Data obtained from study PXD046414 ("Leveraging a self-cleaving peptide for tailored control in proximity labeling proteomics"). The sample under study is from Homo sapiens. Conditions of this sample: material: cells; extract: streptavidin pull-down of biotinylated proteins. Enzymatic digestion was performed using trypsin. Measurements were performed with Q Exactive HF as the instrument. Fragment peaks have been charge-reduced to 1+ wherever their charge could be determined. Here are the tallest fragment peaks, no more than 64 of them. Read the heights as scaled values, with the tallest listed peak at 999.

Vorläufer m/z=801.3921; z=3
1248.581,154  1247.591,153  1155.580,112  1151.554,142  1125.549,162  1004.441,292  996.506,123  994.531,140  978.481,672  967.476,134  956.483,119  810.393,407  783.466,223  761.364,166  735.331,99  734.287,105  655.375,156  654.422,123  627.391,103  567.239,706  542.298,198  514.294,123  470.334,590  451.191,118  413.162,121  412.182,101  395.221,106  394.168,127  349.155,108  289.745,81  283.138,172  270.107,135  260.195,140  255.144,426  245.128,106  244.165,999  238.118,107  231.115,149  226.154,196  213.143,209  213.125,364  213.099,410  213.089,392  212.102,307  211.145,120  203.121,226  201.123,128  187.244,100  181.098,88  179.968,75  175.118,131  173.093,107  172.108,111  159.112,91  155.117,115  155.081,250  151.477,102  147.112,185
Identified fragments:
m/z 147.112: y1
m/z 244.165: y2
m/z 810.393: y8
m/z 978.481: y10
m/z 1247.591: y13
m/z 967.476: y19^2
m/z 155.081: b2
m/z 212.102: b3
m/z 283.138: b4
m/z 412.182: b5
m/z 1155.580: b12
m/z 761.364: b16^2
m/z 226.154: y2-18
m/z 394.168: b5-18
m/z 451.191: b6-18
m/z 255.144: a4
m/z 270.107: PGD internal
m/z 413.162: PAED internal
m/z 567.239: PGPAED internal
Shortlist:
#1 GPGAEGPPLELHPGDPAPGPAEDPK: 90%
PTMs: none | Molecular formula: C106H160N28O36 | Calculated mass: 2401.1550 Da | Error: -0.2 ppm | Intensity explained: 46% | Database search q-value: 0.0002 | Source protein: Protein capicua homolog (CIC, Q96RK0) | Position in protein: 70-94 | Taxon: Homo sapiens